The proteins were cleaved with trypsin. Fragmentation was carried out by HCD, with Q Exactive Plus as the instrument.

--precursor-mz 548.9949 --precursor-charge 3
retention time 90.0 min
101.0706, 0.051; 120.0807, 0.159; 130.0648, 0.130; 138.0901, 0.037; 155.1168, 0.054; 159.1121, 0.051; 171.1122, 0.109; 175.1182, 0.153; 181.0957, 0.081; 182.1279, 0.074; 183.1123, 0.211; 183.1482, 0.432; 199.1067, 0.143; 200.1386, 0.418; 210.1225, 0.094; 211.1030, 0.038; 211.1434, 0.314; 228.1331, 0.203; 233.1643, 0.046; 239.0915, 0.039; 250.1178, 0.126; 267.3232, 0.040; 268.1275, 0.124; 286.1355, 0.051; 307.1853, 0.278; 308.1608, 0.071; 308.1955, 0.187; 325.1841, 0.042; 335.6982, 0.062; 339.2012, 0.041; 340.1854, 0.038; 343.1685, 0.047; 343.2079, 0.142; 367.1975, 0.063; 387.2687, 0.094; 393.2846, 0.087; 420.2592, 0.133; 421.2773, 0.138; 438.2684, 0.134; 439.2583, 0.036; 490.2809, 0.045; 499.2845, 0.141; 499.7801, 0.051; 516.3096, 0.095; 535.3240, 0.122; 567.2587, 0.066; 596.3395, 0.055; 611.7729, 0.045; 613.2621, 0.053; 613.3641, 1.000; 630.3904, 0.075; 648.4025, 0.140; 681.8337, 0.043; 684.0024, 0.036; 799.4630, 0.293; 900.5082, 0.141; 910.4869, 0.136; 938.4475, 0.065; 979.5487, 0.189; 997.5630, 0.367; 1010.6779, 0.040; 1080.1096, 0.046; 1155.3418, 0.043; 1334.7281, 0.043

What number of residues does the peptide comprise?
Its length is 15 residues.

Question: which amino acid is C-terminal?
That is arginine (R).

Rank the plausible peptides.
1) QVPLPIPTSVPELVR: 0.99

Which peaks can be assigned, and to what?
101.07 a1, 171.11 internal PT-CO, 175.12 y1, 181.10 internal PT-H2O, 183.15 internal PL-CO, 199.11 internal PT, 200.14 a2, 210.12 b2-H2O, 211.14 internal PL, 228.13 b2, 268.13 internal PTS-H2O, 286.14 internal PTS, 307.19 y5^2, 308.16 b3-NH3, 308.20 internal PLP, 325.18 b3, 340.19 internal PEL, 387.27 y3, 420.26 b4-H2O, 421.28 internal PLPI, 438.27 b4, 490.28 y9-H2O^2, 499.28 y9^2, 516.31 y4, 535.32 b5, 596.34 y5-NH3, 613.36 y5, 630.39 b6-H2O, 648.40 b6, 799.46 y7, 900.51 y8, 979.55 y9-H2O, 997.56 y9

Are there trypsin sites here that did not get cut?
Zero.

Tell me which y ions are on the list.
y1, y3, y4, y5, y7, y8 and y9.

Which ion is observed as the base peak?
m/z: 613.3641 | Ion: y5 | Description: the last 5 residues (PELVR), charge 1+

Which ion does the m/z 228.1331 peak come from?
The signal at m/z 228.1331 is annotated b2: the first 2 residues (QV), charge 1+.